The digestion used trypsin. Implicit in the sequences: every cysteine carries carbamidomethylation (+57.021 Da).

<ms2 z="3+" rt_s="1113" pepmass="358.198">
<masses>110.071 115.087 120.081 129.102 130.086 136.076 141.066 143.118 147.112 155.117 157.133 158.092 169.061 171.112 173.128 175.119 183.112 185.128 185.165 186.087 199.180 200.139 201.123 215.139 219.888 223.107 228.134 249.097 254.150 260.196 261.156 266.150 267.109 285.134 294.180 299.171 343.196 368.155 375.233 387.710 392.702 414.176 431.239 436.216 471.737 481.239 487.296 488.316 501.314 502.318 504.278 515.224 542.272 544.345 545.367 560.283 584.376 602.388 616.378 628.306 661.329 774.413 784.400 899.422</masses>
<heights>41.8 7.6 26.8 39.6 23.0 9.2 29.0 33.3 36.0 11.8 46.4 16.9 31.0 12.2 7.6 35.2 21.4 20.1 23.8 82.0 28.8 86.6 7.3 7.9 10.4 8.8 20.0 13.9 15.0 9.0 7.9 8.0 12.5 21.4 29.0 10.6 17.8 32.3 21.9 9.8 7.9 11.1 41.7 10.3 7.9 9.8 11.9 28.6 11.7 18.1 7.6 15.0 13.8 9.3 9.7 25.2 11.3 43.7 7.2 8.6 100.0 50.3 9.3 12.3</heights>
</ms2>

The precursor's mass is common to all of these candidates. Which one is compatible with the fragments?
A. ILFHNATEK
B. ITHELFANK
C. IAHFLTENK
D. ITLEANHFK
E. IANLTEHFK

It is E, IANLTEHFK.

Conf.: secure
Identified fragments: 110.07 (imm H), 120.08 (imm F), 129.10 (y1-H2O), 130.09 (y1-NH3), 147.11 (y1), 157.13 (a2), 185.13 (b2), 294.18 (y2), 299.17 (b3), 368.16 (TEH internal), 387.71 (y6 2+), 414.18 (EHF internal), 431.24 (y3), 436.22 (y7-NH3 2+), 471.74 (y8-NH3 2+), 481.24 (LTEH internal), 515.22 (TEHF internal), 542.27 (y4-H2O), 560.28 (y4), 661.33 (y5), 774.41 (y6)